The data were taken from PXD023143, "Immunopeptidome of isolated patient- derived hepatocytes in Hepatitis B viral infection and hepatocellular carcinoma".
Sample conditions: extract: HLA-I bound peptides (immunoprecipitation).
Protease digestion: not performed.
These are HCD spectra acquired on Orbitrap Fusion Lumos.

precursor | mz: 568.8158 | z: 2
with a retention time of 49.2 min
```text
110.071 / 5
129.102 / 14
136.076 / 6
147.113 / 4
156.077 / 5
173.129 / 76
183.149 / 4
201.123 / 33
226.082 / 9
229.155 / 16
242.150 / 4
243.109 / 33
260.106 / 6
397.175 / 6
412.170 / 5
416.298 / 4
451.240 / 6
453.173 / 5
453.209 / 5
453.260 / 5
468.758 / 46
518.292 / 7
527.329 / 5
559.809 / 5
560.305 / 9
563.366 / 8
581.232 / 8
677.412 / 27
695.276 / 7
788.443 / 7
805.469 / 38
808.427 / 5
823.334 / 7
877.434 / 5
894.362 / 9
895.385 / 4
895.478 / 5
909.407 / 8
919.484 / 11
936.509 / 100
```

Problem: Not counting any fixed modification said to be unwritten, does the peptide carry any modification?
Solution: Negative.

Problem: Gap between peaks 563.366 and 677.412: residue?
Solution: The separation is 114.046, consistent with asparagine (N) at residue mass 114.043.

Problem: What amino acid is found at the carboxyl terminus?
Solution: Residue: lysine (K).

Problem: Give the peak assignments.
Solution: 129.102 [y1-H2O], 147.113 [y1], 173.129 [a2], 201.123 [b2], 243.109 [internal-QN], 260.106 [internal-MQ], 416.298 [y3], 468.758 [y7++], 518.292 [y8++], 559.809 [p-H2O++], 560.305 [p-NH3++], 563.366 [y4], 677.412 [y5], 788.443 [y6-NH3], 805.469 [y6], 877.434 [b7], 919.484 [y7-NH3], 936.509 [y7]

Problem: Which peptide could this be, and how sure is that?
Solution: TVMQNFRLK (99%)

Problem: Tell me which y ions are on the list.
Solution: y1, y3, y4, y5, y6, y7 and y8.

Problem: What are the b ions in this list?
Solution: b2 and b7.